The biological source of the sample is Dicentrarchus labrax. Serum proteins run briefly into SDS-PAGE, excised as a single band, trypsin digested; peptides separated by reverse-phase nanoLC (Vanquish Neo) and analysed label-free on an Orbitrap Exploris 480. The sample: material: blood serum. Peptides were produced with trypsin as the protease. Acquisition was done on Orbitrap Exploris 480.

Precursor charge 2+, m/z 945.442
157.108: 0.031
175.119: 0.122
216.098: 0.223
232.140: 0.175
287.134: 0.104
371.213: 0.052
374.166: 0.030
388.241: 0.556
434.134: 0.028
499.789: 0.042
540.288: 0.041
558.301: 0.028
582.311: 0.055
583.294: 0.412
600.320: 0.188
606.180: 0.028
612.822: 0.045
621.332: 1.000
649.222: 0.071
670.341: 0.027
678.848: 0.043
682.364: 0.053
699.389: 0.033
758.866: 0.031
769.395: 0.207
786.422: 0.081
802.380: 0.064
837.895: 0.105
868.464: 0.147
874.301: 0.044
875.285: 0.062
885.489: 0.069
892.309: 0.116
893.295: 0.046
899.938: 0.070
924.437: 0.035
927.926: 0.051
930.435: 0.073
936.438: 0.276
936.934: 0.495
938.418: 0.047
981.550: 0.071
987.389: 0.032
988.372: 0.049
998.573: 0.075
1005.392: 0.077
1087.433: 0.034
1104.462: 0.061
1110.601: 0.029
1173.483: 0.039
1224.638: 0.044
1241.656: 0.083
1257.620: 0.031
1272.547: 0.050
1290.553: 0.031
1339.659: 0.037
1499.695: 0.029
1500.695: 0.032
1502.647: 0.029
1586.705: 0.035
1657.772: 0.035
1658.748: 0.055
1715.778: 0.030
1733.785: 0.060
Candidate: SQASC(cam)DNEIVSVPDRGR
Conf.: very strong, 99%
Modifications: carbamidomethylation on C5; Molecular formula: C74H124N26O30S; Calculated mass: 1888.8697 Da; Share of listed intensity explained: 90%; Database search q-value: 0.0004; Neutral mass: 1888.869 Da; Specificity: one end was not made by the enzyme; Residues whose order the peaks leave open: S1-Q2, N7-E8, P13-D14
Identified fragments:
157.108: 0.031 <y1-H2O+>
175.119: 0.122 <y1+>
216.098: 0.223 <b2+>
232.140: 0.175 <y2+>
287.134: 0.104 <b3+>
371.213: 0.052 <y3-NH3+>
374.166: 0.030 <b4+>
388.241: 0.556 <y3+>
434.134: 0.028 <int ASC(cam)D>
499.789: 0.042 <y9++>
540.288: 0.041 <unknown>
558.301: 0.028 <unknown>
582.311: 0.055 <y5-H2O+>
583.294: 0.412 <y5-NH3+>
600.320: 0.188 <y5+>
606.180: 0.028 <unknown>
612.822: 0.045 <y11-NH3++>
621.332: 1.000 <y11++>
649.222: 0.071 <b6+>
670.341: 0.027 <unknown>
678.848: 0.043 <y12++>
682.364: 0.053 <y6-NH3+>
699.389: 0.033 <y6+>
758.866: 0.031 <y13++>
769.395: 0.207 <y7-NH3+>
786.422: 0.081 <y7+>
802.380: 0.064 <y14++>
837.895: 0.105 <y15++>
868.464: 0.147 <y8-NH3+>
874.301: 0.044 <b8-H2O+>
875.285: 0.062 <b8-NH3+>
885.489: 0.069 <y8+>
892.309: 0.116 <b8+>
893.295: 0.046 <unknown>
899.938: 0.070 <unknown>
924.437: 0.035 <unknown>
927.926: 0.051 <unknown>
930.435: 0.073 <unknown>
936.438: 0.276 <p-H2O++>
936.934: 0.495 <p-NH3++>
938.418: 0.047 <unknown>
981.550: 0.071 <y9-NH3+>
987.389: 0.032 <b9-H2O+>
988.372: 0.049 <b9-NH3+>
998.573: 0.075 <y9+>
1005.392: 0.077 <b9+>
1087.433: 0.034 <b10-NH3+>
1104.462: 0.061 <b10+>
1110.601: 0.029 <unknown>
1173.483: 0.039 <b11-H2O+>
1224.638: 0.044 <y11-NH3+>
1241.656: 0.083 <y11+>
1257.620: 0.031 <unknown>
1272.547: 0.050 <b12-H2O+>
1290.553: 0.031 <b12+>
1339.659: 0.037 <y12-NH3+>
1499.695: 0.029 <y13-NH3+>
1500.695: 0.032 <y13-NH3+ isotope>
1502.647: 0.029 <b14+>
1586.705: 0.035 <unknown>
1657.772: 0.035 <unknown>
1658.748: 0.055 <b15+>
1715.778: 0.030 <unknown>
1733.785: 0.060 <unknown>